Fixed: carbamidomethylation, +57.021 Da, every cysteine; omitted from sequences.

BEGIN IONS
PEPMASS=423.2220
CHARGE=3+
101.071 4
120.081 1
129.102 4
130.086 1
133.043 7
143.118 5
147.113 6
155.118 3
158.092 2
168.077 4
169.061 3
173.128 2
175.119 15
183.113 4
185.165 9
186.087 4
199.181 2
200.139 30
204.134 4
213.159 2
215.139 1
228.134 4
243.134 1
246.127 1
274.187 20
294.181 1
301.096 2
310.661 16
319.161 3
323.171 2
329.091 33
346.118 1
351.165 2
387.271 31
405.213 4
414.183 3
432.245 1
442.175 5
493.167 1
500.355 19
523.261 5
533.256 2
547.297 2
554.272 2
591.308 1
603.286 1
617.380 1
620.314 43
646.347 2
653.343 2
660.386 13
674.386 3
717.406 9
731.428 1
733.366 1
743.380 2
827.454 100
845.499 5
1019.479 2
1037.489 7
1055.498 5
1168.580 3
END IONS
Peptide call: VIEEDHIIN(+0.98)GK
Estimated confidence: 0.90
Error: -1.1 ppm
Measured neutral mass: 1266.644 Da
Peaks accounted for: 147.11 is y1; 204.13 is y2; 319.16 is y3; 432.25 is y4; 1055.50 is y9; 1168.58 is y10; 213.16 is b2; 129.10 is y1-18; 130.09 is y1-17; 1037.49 is y9-18; 185.17 is a2

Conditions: Source species: Nicotiana benthamiana. Recorded for this sample: material: leaf nuclear fractions and isolated Cajal bodies; extract: fluorescence-activated sorted nuclei and particles, crosslink reversed; method: label-free, Orbitrap Exploris 480, top20 HCD; pooled peak list. Proteolysis was carried out with trypsin. Fragment peaks have been charge-reduced to 1+ wherever their charge could be determined.